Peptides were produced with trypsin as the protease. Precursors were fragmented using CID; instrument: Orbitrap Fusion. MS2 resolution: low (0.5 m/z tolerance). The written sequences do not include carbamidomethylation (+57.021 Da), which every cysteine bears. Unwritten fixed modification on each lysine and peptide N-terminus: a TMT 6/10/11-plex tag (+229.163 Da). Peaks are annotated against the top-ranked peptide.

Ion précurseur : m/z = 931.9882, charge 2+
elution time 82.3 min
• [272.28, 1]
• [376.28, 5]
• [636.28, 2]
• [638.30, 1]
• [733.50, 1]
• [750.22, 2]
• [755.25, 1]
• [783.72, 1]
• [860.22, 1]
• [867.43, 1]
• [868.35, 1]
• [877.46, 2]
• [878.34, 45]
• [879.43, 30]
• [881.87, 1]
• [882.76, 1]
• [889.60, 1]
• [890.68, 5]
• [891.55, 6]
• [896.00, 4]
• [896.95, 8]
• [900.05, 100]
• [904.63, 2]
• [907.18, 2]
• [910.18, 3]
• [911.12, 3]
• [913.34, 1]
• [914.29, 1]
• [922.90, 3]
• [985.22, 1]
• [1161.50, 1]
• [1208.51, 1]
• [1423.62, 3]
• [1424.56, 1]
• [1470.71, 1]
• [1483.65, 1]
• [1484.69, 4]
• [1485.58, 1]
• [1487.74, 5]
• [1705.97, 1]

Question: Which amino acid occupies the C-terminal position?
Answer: Lysine [K].

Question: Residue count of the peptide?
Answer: 12 residues in total.

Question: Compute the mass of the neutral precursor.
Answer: Neutral mass = 2 × (m/z − 1.00728) = 1861.962 Da.

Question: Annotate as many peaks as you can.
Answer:
376.28 y1
638.30 y3
878.34 b6
1487.74 b11
922.90 precursor-18^2
879.43 b6 iso1

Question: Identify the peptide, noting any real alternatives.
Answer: YSGVNQSM[+15.9949]LFDK (99%)

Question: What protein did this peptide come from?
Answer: ATPase family AAA domain-containing protein 2 (ATAD2, Q6PL18), residues 164 to 175.

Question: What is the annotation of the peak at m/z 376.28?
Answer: Ion y1 is the peak at m/z 376.28: the last residue (K), charge 1+.